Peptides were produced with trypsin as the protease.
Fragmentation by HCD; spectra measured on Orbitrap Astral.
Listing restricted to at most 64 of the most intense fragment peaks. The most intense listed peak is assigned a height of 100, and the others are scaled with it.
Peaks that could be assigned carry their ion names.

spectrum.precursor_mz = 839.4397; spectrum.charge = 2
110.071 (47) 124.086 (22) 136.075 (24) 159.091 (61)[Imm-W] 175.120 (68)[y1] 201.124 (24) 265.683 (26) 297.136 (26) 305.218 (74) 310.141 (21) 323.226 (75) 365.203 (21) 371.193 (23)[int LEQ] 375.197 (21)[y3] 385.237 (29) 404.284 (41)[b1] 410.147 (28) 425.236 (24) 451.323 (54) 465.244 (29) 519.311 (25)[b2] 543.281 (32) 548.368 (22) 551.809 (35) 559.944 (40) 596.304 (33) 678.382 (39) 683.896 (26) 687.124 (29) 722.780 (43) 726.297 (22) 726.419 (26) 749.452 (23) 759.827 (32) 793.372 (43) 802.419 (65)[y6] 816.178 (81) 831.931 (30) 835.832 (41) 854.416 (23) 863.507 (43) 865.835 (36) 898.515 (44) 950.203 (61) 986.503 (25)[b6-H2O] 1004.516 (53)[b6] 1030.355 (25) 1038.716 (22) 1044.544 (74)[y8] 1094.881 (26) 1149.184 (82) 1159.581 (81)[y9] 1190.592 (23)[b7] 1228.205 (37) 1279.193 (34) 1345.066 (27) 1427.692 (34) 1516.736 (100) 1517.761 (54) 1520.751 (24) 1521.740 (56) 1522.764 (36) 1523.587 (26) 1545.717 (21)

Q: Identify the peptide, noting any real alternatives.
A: [TMTpro]-VDDLEQWIAER (confidence 99%)